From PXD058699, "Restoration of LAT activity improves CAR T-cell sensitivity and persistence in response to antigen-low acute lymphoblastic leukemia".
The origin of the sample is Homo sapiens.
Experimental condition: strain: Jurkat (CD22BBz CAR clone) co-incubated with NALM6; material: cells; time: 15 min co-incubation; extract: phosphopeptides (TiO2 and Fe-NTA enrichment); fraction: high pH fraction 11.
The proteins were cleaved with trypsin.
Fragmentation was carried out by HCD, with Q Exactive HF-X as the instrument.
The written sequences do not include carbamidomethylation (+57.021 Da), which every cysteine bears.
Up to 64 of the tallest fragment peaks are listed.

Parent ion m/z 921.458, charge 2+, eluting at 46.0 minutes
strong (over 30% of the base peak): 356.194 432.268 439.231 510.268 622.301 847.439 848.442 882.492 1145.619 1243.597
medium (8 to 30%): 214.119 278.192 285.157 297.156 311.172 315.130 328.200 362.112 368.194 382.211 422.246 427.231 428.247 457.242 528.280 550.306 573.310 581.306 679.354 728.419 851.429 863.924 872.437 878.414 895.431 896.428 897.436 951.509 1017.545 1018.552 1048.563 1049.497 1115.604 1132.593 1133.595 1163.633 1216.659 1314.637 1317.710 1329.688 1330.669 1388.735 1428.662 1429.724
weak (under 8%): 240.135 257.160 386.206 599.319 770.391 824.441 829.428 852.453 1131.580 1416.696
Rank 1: AAAAAATAPPS[Phospho]PGPAQPGPR[Label:13C(6)] (99%)
Modified residues: phosphorylation on S11 and a heavy SILAC label on R20 | Chemical formula: C70[13C]6H123N24O27P | Theoretical neutral mass: 1840.8928 Da | Matched intensity: 54% | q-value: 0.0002 | Protein match: Sterile alpha motif domain-containing protein 1 (SAMD1, Q6SPF0) | Species: Homo sapiens | Measured neutral mass: 1840.901 Da
Marked peaks: 214.12 b3, 257.16 a4, 278.19 y2, 285.16 b4, 297.16 internal PAQ, 328.20 a5, 356.19 b5, 362.11 internal PPS[Phospho], 427.23 b6, 432.27 y4, 510.27 b7-H2O, 528.28 b7, 573.31 y12-H3PO4++, 581.31 b8-H2O, 599.32 b8, 622.30 y12++, 728.42 y7, 882.49 y9, 951.51 y10-H3PO4, 1048.56 y11-H3PO4, 1049.50 y10, 1145.62 y12-H3PO4, 1216.66 y13-H3PO4, 1243.60 y12, 1314.64 y13, 1317.71 y14-H3PO4, 1388.74 y15-H3PO4